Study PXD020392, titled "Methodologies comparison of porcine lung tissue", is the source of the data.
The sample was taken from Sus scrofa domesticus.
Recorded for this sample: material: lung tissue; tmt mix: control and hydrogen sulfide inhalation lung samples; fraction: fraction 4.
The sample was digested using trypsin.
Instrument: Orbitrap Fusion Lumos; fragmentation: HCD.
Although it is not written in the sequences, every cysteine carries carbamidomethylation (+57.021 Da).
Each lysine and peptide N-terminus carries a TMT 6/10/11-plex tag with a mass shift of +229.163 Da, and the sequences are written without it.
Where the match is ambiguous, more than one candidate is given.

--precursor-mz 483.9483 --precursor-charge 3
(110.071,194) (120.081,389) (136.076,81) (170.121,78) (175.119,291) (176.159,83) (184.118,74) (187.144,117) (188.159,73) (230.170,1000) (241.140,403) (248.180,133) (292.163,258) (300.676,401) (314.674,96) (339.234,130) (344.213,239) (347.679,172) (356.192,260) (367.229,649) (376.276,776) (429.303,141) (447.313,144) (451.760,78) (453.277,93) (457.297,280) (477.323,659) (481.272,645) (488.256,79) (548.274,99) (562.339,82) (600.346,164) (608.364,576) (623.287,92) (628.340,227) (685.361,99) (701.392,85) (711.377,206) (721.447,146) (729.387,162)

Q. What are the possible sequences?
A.
1) HNFTIMTK (confidence 99%)

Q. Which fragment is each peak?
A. [(110.07, "imm H"), (120.08, "imm F"), (184.12, "b1^2+"), (230.17, "tag ion"), (241.14, "b2^2+"), (314.67, "b3^2+"), (339.23, "a1"), (356.19, "b4-H2O^2+"), (367.23, "b1"), (376.28, "y1"), (453.28, "a2"), (477.32, "y2"), (481.27, "b2"), (600.35, "a3"), (608.36, "y3"), (628.34, "b3"), (701.39, "a4"), (711.38, "b4-H2O"), (721.45, "y4"), (729.39, "b4")]

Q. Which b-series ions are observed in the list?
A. b1, b2, b3 and b4.

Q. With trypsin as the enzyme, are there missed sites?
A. It has none.

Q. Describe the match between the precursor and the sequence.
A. From the calculated m/z, 483.9478, an error of +1.0 ppm follows.

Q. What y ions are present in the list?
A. y1, y2, y3 and y4.